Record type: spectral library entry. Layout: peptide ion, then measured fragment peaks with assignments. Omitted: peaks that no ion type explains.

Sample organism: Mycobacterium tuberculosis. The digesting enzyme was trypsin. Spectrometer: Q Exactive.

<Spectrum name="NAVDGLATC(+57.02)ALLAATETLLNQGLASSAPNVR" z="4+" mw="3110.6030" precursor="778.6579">
<mz>143.081 157.134 158.092 171.110 175.118 185.128 186.087 243.106 257.161 285.158 468.259 485.289 556.319 643.355 730.381 742.368 914.499 971.525 973.435 1086.533 1213.621 1326.714</mz>
<height>0.10 0.13 0.43 0.10 0.24 0.14 0.52 0.14 0.12 0.53 0.28 0.71 0.35 0.63 1.00 0.11 0.15 0.55 0.21 0.19 0.29 0.14</height>
<ann>"AA internal" "LA-CO internal" "a2" "AV internal" "y1" "LA internal" "b2" "NQ internal" "a3" "b3" "y4-NH3" "y4" "y5" "y6" "y7" "b8" "y9" "y10" "b10" "b11" "y12" "y13"</ann>
</Spectrum>
Chance of being right: 99%